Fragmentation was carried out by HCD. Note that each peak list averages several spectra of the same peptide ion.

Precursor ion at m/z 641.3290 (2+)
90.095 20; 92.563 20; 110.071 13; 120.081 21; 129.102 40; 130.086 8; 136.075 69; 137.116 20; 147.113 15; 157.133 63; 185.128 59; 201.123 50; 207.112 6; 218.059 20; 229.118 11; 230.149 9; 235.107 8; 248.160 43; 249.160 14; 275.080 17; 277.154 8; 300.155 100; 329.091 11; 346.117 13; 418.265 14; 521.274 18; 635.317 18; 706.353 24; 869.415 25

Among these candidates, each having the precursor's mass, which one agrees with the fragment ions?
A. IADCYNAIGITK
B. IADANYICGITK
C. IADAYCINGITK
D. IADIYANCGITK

D: IADIYANCGITK. For the b and y ions, the match counts are 5 for A, 6 for B, 5 for C and 9 for D.

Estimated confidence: 99%
Assignments:
m/z 129.10: y1-H2O+
m/z 130.09: y1-NH3+
m/z 136.08: Imm-Y
m/z 147.11: y1+
m/z 157.13: a2+
m/z 185.13: b2+
m/z 201.12: int(DI-CO)
m/z 207.11: int(YA-CO)
m/z 218.06: int(NC)
m/z 229.12: int(DI)
m/z 230.15: y2-H2O+
m/z 235.11: int(YA)
m/z 248.16: y2+
m/z 249.16: int(IY-CO)
m/z 275.08: int(NCG)
m/z 277.15: int(IY)
m/z 300.16: b3+
m/z 346.12: int(ANCG)
m/z 418.27: y4+
m/z 521.27: y5+
m/z 635.32: y6+
m/z 706.35: y7+
m/z 869.42: y8+